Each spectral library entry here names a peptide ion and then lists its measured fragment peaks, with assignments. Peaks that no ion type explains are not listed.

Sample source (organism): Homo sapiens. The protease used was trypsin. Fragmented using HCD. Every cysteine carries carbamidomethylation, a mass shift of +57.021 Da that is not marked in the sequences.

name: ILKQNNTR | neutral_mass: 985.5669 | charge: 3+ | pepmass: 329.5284
[101.071, 2.0] imm(Q)
[175.118, 9.6] y1
[199.180, 22.7] a2
[227.173, 4.6] b2
[242.185, 11.4] int(LK)
[276.166, 10.1] y2
[370.243, 3.7] int(LKQ)
[380.705, 66.4] y6++
[390.208, 10.1] y3
[428.733, 11.5] y7-NH3++
[437.247, 50.8] y7++
[504.250, 28.1] y4
[614.296, 6.0] y5-H2O
[615.282, 18.4] y5-NH3
[632.308, 100.0] y5
[743.375, 3.8] y6-NH3
[760.402, 7.1] y6
Match probability: 0.99

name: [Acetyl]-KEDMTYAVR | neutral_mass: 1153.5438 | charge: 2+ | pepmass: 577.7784
[136.075, 15.2] imm(Y)
[143.118, 7.9] a1
[158.092, 9.0] y1-NH3
[171.112, 19.8] b1
[175.119, 47.5] y1
[237.123, 5.2] int(TY-CO)
[257.160, 5.0] y2-NH3
[265.118, 5.6] int(TY)
[282.144, 6.1] b2-H2O
[300.155, 9.5] b2
[345.224, 7.7] y3
[398.155, 5.6] b3-NH3
[415.181, 7.1] b3
[508.287, 16.5] y4
[569.264, 58.4] parent-NH3++
[609.334, 27.9] y5
[740.374, 51.7] y6
[855.401, 100.0] y7
[966.433, 9.1] y8-H2O
[984.443, 96.0] y8
Match probability: 0.99

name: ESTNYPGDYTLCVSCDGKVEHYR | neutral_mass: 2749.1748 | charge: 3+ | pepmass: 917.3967
[136.075, 7.1] imm(Y)
[175.118, 4.2] y1
[198.086, 3.7] int(TN-H2O)
[199.070, 5.3] b2-H2O
[216.097, 11.9] int(TN)
[270.107, 6.2] int(PGD)
[300.117, 6.5] b3-H2O
[414.160, 16.1] b4-H2O
[432.170, 8.3] b4
[475.238, 6.7] y3
[567.238, 6.3] a5
[577.222, 16.5] b5-H2O
[595.233, 14.8] b5
[604.279, 5.4] y4
[703.348, 4.6] y5
[862.392, 4.5] y14++
[888.464, 10.6] y7
[943.924, 6.8] y15++
[944.425, 9.5] y15++ M+1
[1029.949, 8.3] y17++
[1030.449, 12.2] y17++ M+1
[1069.470, 6.1] y18-H2O++
[1069.972, 9.5] y18-H2O++ M+1
[1078.476, 100.0] y18++
[1160.004, 9.7] y19++
[1250.553, 11.2] y10
[1349.615, 4.1] y11
[1509.650, 5.8] y12
Match probability: 0.99

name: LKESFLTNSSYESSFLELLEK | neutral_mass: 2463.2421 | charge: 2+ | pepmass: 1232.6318
[120.081, 62.2] imm(F)
[129.103, 90.1] y1-H2O
[147.113, 22.4] y1
[242.186, 23.3] b2
[258.145, 64.4] y2-H2O
[276.156, 62.5] y2
[346.139, 21.9] int(ESF-H2O)
[364.149, 26.8] int(ESF)
[371.230, 57.4] b3
[389.241, 67.3] y3
[502.325, 100.0] y4
[577.332, 22.7] a5
[605.329, 71.6] b5
[631.370, 67.1] y5
[718.412, 78.6] b6
[744.454, 44.0] y6
[819.462, 29.5] b7
[933.507, 25.0] b8
[978.544, 25.5] y8
[1065.578, 27.7] y9
[1194.632, 27.8] y10
[1224.120, 98.7] parent-NH3++
[1357.664, 21.9] y11
[1444.730, 55.2] y12
[1531.766, 28.1] y13
[1645.785, 70.5] y14
[1746.856, 97.2] y15
[1859.893, 40.3] y16
Match probability: 0.99